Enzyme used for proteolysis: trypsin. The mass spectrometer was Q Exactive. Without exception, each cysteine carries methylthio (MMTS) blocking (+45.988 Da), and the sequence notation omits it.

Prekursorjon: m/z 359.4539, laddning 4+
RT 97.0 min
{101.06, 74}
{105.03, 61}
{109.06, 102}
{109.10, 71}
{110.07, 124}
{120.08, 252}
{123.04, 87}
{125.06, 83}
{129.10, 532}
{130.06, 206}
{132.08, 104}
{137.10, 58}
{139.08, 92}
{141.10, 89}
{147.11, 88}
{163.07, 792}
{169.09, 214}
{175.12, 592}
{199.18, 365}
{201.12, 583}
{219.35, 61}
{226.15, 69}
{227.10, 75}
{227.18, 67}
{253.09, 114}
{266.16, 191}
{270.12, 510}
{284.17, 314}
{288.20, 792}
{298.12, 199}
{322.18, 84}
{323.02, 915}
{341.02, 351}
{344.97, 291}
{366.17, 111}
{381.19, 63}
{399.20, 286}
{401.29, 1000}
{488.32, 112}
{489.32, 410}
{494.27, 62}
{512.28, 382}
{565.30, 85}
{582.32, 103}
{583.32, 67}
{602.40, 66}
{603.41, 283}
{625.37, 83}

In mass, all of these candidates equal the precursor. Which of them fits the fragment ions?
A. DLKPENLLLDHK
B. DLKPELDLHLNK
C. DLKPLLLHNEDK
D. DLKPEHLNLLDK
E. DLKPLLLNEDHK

(A)
Ion matches (b and y): 6 for A, 2 for B, 1 for C, 2 for D and 3 for E.

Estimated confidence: 99%
Explained peaks: a2 201.12; y1-H2O 129.10; y4 512.28; y2 284.17; y3 399.20; y2-H2O 266.16; H immonium 110.07; y1 147.11; b5-H2O 565.30; y5 625.37; b5 583.32; y3-H2O 381.19; y4-H2O 494.27